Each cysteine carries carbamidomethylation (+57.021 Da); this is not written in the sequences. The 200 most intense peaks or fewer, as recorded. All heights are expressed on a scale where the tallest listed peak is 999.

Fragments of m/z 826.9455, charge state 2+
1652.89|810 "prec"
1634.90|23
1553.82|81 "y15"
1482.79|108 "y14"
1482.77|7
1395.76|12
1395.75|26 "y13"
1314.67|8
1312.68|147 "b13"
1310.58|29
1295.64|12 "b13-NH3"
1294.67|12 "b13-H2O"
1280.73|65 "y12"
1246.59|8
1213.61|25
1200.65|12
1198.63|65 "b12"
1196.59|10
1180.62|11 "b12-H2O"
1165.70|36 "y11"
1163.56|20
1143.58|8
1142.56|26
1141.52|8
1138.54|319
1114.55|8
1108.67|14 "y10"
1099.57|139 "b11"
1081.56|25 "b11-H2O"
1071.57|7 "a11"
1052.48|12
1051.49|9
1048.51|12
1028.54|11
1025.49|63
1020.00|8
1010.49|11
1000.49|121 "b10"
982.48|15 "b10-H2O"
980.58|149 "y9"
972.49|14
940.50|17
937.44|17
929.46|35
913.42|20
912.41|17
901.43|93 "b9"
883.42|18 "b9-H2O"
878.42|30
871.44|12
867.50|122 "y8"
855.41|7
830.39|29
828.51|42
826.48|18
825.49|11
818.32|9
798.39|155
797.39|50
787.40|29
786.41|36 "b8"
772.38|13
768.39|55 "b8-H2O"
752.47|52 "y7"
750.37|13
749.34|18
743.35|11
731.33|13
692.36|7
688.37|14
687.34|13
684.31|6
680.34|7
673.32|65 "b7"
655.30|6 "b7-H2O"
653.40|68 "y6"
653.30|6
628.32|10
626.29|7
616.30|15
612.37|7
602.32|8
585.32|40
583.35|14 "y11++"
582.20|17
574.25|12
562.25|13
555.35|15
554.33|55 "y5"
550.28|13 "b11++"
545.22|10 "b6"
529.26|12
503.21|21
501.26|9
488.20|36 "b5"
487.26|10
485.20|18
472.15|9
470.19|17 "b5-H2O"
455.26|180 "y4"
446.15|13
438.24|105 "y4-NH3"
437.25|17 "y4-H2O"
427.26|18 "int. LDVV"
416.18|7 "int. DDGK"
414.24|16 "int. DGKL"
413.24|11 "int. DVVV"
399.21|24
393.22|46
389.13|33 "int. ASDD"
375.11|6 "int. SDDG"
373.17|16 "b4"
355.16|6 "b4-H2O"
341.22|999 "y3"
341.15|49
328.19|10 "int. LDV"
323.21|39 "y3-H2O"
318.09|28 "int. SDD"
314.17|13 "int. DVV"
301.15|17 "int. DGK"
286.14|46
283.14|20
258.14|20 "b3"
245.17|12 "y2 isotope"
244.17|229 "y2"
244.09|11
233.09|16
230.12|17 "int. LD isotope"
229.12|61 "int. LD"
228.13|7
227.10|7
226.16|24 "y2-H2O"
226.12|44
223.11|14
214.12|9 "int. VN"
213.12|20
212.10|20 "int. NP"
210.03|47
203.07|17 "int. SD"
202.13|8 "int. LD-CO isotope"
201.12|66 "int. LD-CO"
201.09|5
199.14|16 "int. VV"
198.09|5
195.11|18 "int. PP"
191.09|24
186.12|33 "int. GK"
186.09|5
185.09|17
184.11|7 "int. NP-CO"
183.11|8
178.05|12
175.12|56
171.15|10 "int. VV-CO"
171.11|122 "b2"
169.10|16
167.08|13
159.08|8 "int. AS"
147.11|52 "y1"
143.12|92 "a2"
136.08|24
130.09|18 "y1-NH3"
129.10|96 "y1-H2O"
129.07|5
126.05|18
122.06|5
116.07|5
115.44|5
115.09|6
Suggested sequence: VASDDGKLDVVVNPPK
How sure: 99%
Modifications: none
Chemical formula: C72H121N19O25
Precursor error: -1.0 ppm
Cleavages seen: 15 of 15
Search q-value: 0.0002
Source protein: Organic hydroperoxide resistance protein OhrB (ohrB, A0ABY3Z893)
Species: Streptomyces rimosus
Precursor neutral mass: 1651.876 Da
Residues the ladder does not order: none

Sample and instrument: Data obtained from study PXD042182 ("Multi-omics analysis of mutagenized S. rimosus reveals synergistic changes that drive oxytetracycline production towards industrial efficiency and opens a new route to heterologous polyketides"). Sample from Streptomyces rimosus subsp. rimosus. Conditions of this sample: material: cells. Digest: trypsin. Instrument = Q Exactive HF. Multiply charged fragments may be listed at their singly charged m/z, since the data were charge-deconvoluted.